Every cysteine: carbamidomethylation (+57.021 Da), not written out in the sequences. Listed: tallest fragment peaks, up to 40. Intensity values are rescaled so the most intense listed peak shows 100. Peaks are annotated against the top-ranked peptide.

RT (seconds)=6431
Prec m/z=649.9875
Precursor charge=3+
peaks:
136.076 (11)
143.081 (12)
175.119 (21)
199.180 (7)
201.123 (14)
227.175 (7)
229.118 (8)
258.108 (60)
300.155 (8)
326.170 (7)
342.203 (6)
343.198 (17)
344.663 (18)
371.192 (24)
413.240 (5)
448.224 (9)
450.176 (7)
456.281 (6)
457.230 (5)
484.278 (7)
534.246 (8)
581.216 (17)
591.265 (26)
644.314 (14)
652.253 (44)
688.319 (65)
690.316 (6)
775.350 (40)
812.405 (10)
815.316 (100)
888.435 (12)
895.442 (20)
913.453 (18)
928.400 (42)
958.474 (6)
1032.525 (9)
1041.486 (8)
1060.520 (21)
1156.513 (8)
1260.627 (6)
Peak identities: [(175.119, "y_1 +R"), (534.246, "y_5"), (591.265, "y_6 +G"), (688.319, "y_7 +P"), (344.663, "y_7++"), (775.350, "y_8 +S"), (888.435, "y_9 +L"), (644.314, "b_6"), (812.405, "b_8 +PA"), (913.453, "b_9 +T"), (457.230, "b_9++"), (1060.520, "b_10 +F"), (1260.627, "b_12 +LS"), (895.442, "b_9-H2O"), (448.224, "b_9-H2O++"), (1032.525, "a_10"), (201.123, "LS internal")]
Interpretation: RPEFGGPATFLSPGGACAR
Est. probability: 0.99
Mods: only the fixed ones; Cleavages seen: 9 of 18; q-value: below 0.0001; Protein's organism: Mus musculus; Observed mass: 1946.941 Da; Residues whose order the peaks leave open: R1-G6, P7-A8, G15-A18

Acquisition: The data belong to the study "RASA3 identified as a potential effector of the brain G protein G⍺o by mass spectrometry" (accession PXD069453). The origin of the sample is Mus musculus. The sample: material: whole brain lysate immunoprecipitate; treatment: anti-Gαo IP, GTPγS; dose: 100 µM nucleotide; extract: gel plug in-gel tryptic digest. Protease for the digest: trypsin. The peptides were measured on Q Exactive Plus.